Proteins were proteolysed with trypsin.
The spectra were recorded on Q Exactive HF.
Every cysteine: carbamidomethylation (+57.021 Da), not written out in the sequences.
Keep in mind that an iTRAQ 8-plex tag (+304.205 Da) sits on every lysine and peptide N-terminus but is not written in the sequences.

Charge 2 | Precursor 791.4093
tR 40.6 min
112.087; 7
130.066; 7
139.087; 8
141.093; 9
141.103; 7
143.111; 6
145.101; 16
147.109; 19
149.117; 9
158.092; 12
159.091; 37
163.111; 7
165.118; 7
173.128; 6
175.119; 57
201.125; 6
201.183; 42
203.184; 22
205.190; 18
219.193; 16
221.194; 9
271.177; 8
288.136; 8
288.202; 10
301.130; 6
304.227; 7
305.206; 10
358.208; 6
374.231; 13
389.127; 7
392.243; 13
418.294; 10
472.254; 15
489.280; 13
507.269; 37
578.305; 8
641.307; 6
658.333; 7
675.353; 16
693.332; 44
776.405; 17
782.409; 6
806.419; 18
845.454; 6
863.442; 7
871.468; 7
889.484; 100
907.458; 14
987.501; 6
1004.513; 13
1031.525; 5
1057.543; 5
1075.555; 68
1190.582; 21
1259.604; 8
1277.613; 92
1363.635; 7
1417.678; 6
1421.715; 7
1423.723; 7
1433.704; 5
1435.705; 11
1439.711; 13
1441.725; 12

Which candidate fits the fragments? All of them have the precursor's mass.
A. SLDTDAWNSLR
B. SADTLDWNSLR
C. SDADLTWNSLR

C, that is, SDADLTWNSLR. The number of matched b and y ions is 7 for A, 9 for B and 15 for C.

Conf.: secure
Annotated peaks:
  112.087 immonium R-NH3
  158.092 y1-NH3
  159.091 immonium W
  173.128 internal SL-CO
  175.119 y1
  201.125 internal SL
  271.177 y2-NH3
  288.136 internal TW
  288.202 y2
  301.130 internal WN
  358.208 y3-NH3
  392.243 b1
  472.254 y4-NH3
  489.280 y4
  507.269 b2
  578.305 b3
  658.333 y5-NH3
  675.353 y5
  693.332 b4
  776.405 y6
  782.409 p-H2O 2+
  806.419 b5
  871.468 y7-H2O
  889.484 y7
  907.458 b6
  987.501 y8-NH3
  1004.513 y8
  1057.543 y9-H2O
  1075.555 y9
  1190.582 y10
  1277.613 b9-NH3